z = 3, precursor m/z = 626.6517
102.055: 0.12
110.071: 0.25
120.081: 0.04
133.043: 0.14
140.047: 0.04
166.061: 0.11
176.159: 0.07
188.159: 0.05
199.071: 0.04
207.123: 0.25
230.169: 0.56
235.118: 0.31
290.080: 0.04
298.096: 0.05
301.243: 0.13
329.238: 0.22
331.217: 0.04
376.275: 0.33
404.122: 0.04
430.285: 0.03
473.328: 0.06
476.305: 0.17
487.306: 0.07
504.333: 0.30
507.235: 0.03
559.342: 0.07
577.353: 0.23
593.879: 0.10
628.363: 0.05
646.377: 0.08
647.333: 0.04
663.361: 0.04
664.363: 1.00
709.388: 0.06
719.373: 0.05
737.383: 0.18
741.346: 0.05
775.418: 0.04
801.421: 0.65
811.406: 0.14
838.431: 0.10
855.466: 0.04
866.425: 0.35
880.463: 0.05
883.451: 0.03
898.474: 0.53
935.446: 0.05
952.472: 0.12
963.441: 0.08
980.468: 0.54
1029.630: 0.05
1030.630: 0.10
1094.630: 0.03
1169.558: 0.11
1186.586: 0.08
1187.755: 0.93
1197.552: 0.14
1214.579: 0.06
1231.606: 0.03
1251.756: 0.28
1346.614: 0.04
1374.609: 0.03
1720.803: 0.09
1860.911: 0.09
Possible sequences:
- [TMT6plex]-VFTC[Carbamidomethyl]ENPHC[Carbamidomethyl]QK[TMT6plex] - 99%
Modified residues: a TMT 6/10/11-plex tag on the N-terminus, carbamidomethylation on C4, carbamidomethylation on C9 and a TMT 6/10/11-plex tag on K11
Matched intensity: 72%
Cleavages seen: 10 of 10
From protein: MYND-type domain-containing protein (NEMVEDRAFT_v1g244148, A7SBM3)
Protein's organism: Nematostella vectensis
Order not fixed by the main ion series: none
Annotated peaks: {"E immonium": 102.055, "H immonium": 110.071, "F immonium": 120.081, "C(cam) immonium": 133.043, "internal PH-CO": 207.123, "tag ion": 230.169, "internal PH": 235.118, "internal C[Carbamidomethyl]E": 290.080, "internal HC[Carbamidomethyl]": 298.096, "a1": 301.243, "b1": 329.238, "y1": 376.275, "internal C[Carbamidomethyl]EN": 404.122, "b2": 476.305, "y2-NH3": 487.306, "y2": 504.333, "b3-H2O": 559.342, "b3": 577.353, "y3-NH3": 647.333, "y3": 664.363, "a4": 709.388, "b4-H2O": 719.373, "b4": 737.383, "y4": 801.421, "a5": 838.431, "b5": 866.425, "y5": 898.474, "a6": 952.472, "b6-NH3": 963.441, "b6": 980.468, "a8": 1186.586, "b8-NH3": 1197.552, "b8": 1214.579, "a9": 1346.614, "b9": 1374.609}

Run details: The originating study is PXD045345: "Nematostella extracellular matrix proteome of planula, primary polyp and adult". The sample analysed here came from Nematostella vectensis. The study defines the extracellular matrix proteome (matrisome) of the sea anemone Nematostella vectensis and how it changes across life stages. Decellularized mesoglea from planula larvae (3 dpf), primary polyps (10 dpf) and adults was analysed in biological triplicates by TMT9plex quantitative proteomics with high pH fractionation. Sample conditions: material: decellularized mesoglea (extracellular matrix). Proteins were cut into peptides with trypsin. Recorded on Q Exactive.